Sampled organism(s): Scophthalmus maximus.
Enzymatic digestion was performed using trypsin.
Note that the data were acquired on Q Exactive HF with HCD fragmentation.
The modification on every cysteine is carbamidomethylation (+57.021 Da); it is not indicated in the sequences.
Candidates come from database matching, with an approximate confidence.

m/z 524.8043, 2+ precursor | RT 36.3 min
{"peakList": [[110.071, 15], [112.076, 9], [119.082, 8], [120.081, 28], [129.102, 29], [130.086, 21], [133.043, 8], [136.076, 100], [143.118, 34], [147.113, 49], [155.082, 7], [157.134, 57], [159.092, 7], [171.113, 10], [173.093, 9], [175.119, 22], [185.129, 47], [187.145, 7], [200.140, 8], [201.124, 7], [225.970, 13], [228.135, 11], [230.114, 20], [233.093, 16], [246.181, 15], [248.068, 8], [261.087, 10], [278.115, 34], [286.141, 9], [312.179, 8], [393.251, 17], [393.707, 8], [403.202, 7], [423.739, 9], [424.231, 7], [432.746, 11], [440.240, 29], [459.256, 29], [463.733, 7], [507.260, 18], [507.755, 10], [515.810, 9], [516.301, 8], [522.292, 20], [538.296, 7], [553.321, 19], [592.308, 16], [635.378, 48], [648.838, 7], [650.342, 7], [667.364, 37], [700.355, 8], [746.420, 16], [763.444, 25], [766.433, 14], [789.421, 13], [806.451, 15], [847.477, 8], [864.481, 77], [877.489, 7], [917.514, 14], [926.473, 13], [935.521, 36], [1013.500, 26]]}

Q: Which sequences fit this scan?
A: LATQLEFVK, probability 99%

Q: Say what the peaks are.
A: 120.08: imm F | 129.10: y1-H2O | 130.09: y1-NH3 | 147.11: y1 | 155.08: int(AT-H2O) | 157.13: a2 | 173.09: int(AT) | 185.13: b2 | 230.11: int(TQ) | 246.18: y2 | 393.25: y3 | 423.74: y7-H2O^2+ | 424.23: y7-NH3^2+ | 432.75: y7^2+ | 459.26: y8-H2O^2+ | 522.29: y4 | 635.38: y5 | 864.48: y7 | 917.51: y8-H2O | 935.52: y8
Another precursor seems to contribute: YNLGISCVNLGAHR (3+, m/z 525.27): 175.12: y1 | 278.12: b2 | 312.18: y2 | 440.24: y4 | 553.32: y5 | 667.36: y6 | 766.43: y7 | 1013.50: y9